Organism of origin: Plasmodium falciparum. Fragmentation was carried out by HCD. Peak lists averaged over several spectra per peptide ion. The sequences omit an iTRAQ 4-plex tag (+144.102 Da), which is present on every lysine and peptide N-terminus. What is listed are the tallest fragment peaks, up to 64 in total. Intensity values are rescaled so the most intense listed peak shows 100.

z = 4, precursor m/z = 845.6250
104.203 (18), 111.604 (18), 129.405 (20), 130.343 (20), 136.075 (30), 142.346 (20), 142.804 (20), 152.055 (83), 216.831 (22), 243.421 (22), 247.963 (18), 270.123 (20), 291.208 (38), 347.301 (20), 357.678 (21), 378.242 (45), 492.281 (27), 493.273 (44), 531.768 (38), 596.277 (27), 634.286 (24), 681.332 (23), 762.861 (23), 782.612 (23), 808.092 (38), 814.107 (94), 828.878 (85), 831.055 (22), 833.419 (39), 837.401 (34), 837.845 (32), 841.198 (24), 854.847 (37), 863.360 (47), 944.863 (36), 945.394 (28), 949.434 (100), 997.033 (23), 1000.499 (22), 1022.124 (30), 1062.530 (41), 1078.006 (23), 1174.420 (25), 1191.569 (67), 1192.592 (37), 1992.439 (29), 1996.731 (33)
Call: NLM[Oxidation]DSLDLESTNYGSNSSSSM[Oxidation]SNNYNSK
Match probability: 0.90
Matched intensity: 25%
Bond coverage: 7 of 27
Order not shown by the fragments: N1-D4, S5-D7, S10-Y25
Peak annotations: y1 at 291.208, y2 at 378.242, y3 at 492.281, b4 at 634.286, b7 at 949.434, b8 at 1062.530, b9 at 1191.569, imm(Y) at 136.075, b9 isotope at 1192.592